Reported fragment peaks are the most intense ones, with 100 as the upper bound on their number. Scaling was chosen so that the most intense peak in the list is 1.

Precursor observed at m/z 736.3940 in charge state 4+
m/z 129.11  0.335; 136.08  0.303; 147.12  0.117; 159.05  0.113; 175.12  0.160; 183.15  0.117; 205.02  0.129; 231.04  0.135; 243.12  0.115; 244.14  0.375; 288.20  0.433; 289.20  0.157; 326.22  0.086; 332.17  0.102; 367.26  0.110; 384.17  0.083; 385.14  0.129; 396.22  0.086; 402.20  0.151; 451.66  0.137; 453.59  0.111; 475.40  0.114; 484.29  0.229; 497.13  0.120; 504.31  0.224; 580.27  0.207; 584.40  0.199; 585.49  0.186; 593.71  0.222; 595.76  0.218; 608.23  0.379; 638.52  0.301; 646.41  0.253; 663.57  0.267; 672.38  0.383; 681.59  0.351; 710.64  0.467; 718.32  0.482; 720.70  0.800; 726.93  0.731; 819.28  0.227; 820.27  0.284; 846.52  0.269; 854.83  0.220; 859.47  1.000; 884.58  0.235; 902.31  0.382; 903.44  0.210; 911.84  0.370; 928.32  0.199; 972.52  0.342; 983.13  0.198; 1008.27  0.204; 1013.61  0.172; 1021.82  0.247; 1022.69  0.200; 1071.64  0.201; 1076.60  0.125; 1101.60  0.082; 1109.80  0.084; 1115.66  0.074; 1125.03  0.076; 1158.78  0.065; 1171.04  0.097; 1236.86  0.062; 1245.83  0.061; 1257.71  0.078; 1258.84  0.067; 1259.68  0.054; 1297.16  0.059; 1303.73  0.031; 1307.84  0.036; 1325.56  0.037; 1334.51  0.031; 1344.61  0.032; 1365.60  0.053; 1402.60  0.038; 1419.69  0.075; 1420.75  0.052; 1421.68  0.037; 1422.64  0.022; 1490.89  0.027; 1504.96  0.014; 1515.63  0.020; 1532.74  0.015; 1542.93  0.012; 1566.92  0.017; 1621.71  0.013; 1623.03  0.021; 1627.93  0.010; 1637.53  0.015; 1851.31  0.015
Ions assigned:
m/z 147.12: y1
m/z 244.14: y2
m/z 1325.56: b12
m/z 663.57: b12(2+)
m/z 854.83: b16(2+)
m/z 928.32: b17(2+)
m/z 1115.66: b20(2+)
m/z 1236.86: b22(2+)
m/z 129.11: y1-H2O
m/z 326.22: y3-NH3
m/z 1303.73: y11-H2O
m/z 1307.84: b12-H2O
m/z 584.40: a6
Best candidate: KGQLNADEISLRPAQSFLM[+15.9949]NKNQVPK - 98%
Formula: C127H212N38O40S
Mass error: +0.9 ppm
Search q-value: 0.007
Organism: Homo sapiens

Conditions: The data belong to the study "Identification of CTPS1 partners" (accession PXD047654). Biological source: Homo sapiens. The study asks which proteins associate with the CTP synthetase CTPS1. GFP-tagged CTPS1 or GFP alone was stably expressed in CTPS1-knockout HEK293T cells and pulled down with anti-GFP beads for interactor identification by LC-MS/MS, with four independent samples per bait. The sample: strain: HEK293T; material: cells; extract: GFP-Trap immunoprecipitate, on-bead tryptic digest. Cleaved with trypsin. Recorded with HCD fragmentation (instrument: Orbitrap Fusion). Fragment masses are of low resolution, good to about 0.5 m/z.